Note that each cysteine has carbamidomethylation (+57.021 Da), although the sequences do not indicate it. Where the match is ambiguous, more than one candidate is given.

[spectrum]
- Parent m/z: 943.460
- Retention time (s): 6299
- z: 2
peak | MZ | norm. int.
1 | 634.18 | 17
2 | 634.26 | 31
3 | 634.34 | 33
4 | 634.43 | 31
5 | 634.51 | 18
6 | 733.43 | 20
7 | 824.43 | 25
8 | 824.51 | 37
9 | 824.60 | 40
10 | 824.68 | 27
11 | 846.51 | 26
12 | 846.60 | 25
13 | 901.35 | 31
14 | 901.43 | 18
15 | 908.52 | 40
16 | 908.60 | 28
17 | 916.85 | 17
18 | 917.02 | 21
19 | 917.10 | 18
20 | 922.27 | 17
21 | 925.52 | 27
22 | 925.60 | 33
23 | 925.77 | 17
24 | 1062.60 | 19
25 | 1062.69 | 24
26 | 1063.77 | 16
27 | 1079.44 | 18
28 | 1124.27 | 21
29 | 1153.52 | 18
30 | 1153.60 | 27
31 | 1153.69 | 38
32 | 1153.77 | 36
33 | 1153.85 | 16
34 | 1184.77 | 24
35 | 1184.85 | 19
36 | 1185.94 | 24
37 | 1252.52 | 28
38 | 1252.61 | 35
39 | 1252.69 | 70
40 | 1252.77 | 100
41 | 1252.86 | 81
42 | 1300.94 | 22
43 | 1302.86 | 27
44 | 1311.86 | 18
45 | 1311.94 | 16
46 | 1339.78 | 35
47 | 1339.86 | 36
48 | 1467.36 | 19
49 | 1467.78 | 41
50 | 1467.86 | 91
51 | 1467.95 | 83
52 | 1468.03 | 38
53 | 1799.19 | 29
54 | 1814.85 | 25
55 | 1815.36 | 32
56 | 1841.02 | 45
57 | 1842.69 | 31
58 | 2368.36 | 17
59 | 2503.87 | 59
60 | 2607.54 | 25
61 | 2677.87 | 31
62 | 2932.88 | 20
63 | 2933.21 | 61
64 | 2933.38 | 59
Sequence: [Gln->pyro-Glu]-QGAITQEISEIVSGANAQS, fairly high, 90%
Modifications: cyclisation to pyroglutamate on the N-terminus
Molecular formula: C78H128N22O32
Calculated mass: 1884.9065 Da
Protein match: ATP synthase gamma chain (atpG, Q6MS93)
Precursor neutral mass: 1884.905 Da
Annotated peaks: 634.34: y7, 733.43: y8, 824.60: b8, 846.51: y9, 1062.69: y11, 1063.77: y11 isotope, 1153.69: b11, 1252.77: b12, 1311.86: a13, 1339.86: b13, 1467.86: b15

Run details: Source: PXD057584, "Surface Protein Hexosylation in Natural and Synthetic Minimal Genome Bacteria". The study's record names Mycoplasmoides genitalium G37 and Mycoplasma mycoides subsp. capri str. GM12. The protein sample was treated with trypsin for digestion. Spectra were acquired on LTQ Orbitrap Velos Pro. Fragment tolerance: 0.5 m/z.